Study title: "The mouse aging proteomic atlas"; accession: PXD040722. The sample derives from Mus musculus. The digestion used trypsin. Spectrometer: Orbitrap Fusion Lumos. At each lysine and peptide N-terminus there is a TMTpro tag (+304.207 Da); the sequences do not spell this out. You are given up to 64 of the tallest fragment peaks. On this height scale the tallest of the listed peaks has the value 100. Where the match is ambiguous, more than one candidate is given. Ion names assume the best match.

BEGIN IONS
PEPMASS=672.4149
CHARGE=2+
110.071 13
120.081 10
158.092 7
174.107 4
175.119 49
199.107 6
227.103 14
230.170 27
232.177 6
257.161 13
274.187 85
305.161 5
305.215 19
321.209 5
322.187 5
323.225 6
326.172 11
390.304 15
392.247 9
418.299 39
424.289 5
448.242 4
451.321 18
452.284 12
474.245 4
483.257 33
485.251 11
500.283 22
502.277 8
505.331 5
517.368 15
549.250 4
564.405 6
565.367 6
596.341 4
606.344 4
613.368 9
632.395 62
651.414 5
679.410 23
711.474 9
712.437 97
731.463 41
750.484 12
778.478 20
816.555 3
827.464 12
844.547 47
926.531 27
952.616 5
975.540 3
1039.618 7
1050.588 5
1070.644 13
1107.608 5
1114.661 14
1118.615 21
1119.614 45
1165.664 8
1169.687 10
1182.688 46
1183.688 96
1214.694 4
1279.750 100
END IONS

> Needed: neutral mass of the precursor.
1342.815 Da, i.e. (m/z − 1.00728) × 2.

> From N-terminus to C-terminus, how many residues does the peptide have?
9 residues in total.

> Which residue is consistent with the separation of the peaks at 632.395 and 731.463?
Taking the difference yields 99.068, in agreement with valine (V), residue mass 99.068.

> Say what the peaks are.
158.09,y_1-17
175.12,y_1
199.11,internal PE-28
227.10,internal PE
257.16,y_2-17
274.19,y_2
305.22,intact tag
326.17,internal PEV
390.30,a_1
418.30,b_1
483.26,y_4-17
500.28,y_4
517.37,b_2
596.34,y_5-17
613.37,y_5
632.40,b_3
712.44,y_6
731.46,b_4
816.56,a_5
827.46,y_7
844.55,b_5
926.53,y_8
1070.64,b_7

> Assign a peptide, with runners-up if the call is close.
LVDVLPEVR (99%)

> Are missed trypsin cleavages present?
There are none.